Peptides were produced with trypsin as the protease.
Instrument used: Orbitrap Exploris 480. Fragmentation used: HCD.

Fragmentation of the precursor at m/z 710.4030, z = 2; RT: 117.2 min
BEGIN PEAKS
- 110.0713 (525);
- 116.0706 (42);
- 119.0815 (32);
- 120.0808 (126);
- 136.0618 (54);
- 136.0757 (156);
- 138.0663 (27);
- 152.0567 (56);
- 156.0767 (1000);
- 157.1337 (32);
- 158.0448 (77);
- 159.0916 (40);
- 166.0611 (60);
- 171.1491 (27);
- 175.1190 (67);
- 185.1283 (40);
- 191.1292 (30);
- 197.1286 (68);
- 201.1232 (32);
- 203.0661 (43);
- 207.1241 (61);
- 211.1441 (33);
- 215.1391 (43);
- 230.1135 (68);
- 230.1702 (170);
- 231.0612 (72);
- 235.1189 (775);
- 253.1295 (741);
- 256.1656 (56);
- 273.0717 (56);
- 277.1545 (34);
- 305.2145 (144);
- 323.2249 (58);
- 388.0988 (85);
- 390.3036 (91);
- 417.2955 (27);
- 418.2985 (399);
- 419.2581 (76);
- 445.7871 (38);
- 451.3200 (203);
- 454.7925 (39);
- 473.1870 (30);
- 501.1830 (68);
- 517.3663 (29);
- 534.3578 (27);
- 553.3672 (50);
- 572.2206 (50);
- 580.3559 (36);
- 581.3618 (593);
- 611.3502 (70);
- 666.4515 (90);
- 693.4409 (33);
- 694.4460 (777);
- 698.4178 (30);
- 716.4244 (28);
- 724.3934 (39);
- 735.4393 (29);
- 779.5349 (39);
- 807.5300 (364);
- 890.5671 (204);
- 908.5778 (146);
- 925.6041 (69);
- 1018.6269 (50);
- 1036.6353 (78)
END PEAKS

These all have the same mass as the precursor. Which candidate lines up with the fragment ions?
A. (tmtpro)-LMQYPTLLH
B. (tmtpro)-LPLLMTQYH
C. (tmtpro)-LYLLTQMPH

C fits best. Matched fragment ions of the b and y series: 3 for A, 2 for B and 8 for C.

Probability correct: 0.99
Identified fragments: H immonium = 110.0713; Y immonium = 136.0757; y1-H2O = 138.0663; y1 = 156.0767; internal LT-H2O = 197.1286; internal LT = 215.1391; internal TQ = 230.1135; y2-H2O = 235.1189; y2 = 253.1295; internal YL = 277.1545; tag ion = 305.2145; a1 = 390.3036; b1 = 418.2985; a2 = 553.3672; b2 = 581.3618; a3 = 666.4515; b3 = 694.4460; a4 = 779.5349; b4 = 807.5300; b5-H2O = 890.5671; b5 = 908.5778; b6-H2O = 1018.6269; b6 = 1036.6353